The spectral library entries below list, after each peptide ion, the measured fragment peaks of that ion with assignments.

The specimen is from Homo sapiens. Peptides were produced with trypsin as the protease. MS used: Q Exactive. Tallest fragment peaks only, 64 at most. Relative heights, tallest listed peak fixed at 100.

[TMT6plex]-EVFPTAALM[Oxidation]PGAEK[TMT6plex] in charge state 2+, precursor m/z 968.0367
110.066|5
120.076|3
132.137|4
155.075|3
171.105|3
176.154|9
178.247|20
181.094|7
186.152|2
188.160|11
199.108|5 "internal PT"
226.118|4 "internal PGA"
230.170|92 "intact tag"
230.183|2
248.180|7
252.134|6 "internal PTA-H2O"
270.145|9 "internal PTA"
313.188|3
327.168|3
331.218|35 "a1"
339.190|3
341.182|15 "internal PTAA"
358.194|3
359.213|100 "b1"
376.276|31 "y1"
422.237|2
426.271|3
430.286|33 "a2"
454.266|5 "internal PTAAL"
457.298|4
458.281|70 "b2"
487.306|3 "y2-H2O"
488.251|3
505.318|10 "y2"
537.302|3
561.360|3
573.299|5
576.355|9 "y3"
577.354|26 "a3"
605.349|42 "b3"
633.376|6 "y4"
687.388|4
728.413|12
730.430|60 "y5"
745.881|2
775.449|3
785.435|5 "b5-H2O"
803.450|8 "b5"
813.467|17 "y6-CH4SO"
846.493|4 "a6"
856.476|4 "b6-H2O"
874.485|10 "b6"
895.960|2
901.505|4
926.547|6 "y7-CH4SO"
936.534|5
945.524|15 "b7"
997.588|5 "y8-CH4SO"
1058.607|6 "b8"
1068.624|3 "y9-CH4SO"
1142.648|2
1177.970|2
1266.717|3 "y11-CH4SO"
1267.727|8
Match probability: 0.99

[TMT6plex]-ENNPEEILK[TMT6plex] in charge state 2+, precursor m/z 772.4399
171.107|7
175.119|14
186.153|6
221.095|57
230.170|64 "intact tag"
239.105|11
244.513|4
272.135|8
277.015|4
278.148|4
301.244|8
314.135|7
329.238|7
331.218|10 "a1"
356.144|7 "internal PEE"
359.213|23 "b1"
371.157|12
376.275|39 "y1"
380.112|18
416.260|5
433.298|24
443.281|6
445.261|5 "a2"
453.773|4
459.267|26
469.229|6 "internal PEEI"
473.256|15 "b2"
489.360|16 "y2"
497.170|19
514.113|5
515.181|100
542.277|5
543.176|11
557.268|5
559.303|11 "a3"
587.298|33 "b3"
596.362|11
602.444|14 "y3"
657.372|7
684.353|5 "b4"
707.393|6
724.419|9
731.489|8 "y4"
758.427|5
763.925|15 "parent-NH3++"
786.418|7
803.453|5
813.391|10 "b5"
836.458|5
853.463|10
885.490|7
887.459|12
914.439|10 "a6"
942.437|26 "b6"
952.021|5
957.584|29 "y6"
1055.520|12 "b7"
1128.575|5
1168.609|10 "b8"
1181.111|5
1215.598|6
1386.744|7
1388.761|5
1389.752|15
Match probability: 0.99

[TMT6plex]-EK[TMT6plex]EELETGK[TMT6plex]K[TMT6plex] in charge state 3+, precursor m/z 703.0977
100.099|3
155.124|5
156.123|12
158.133|9
173.150|6
175.119|2
176.160|7
178.249|15
186.153|8
188.160|9
229.167|3
230.170|100 "intact tag"
313.243|3
315.257|2
331.219|6 "a1"
343.237|3
359.213|9 "b1"
376.276|19 "y1"
395.781|2 "y3++"
432.318|2
458.282|5
473.785|3
476.293|6
487.310|3
487.784|5 "b4++"
491.303|2
530.326|3
561.356|2
608.846|2 "b6++"
616.352|3 "internal K[TMT6plex]EE"
633.427|3
688.475|2 "a2"
690.398|3
716.471|4 "b2"
734.477|4
736.487|3
790.557|4 "y3"
791.443|3
802.415|2
816.427|2
817.522|4 "a3"
819.446|3
845.512|6 "b3"
865.529|3
876.015|2
891.606|5 "y4"
905.524|2
946.559|4
968.077|2
978.622|2
1020.645|3 "y5"
1087.644|4 "b5"
1216.688|6 "b6"
1219.649|2
1236.698|2
1391.800|3
1593.940|3
1641.944|2
1723.012|2
1781.042|2
1793.045|4
1796.045|2
1797.063|7
1948.113|10
Match probability: 0.99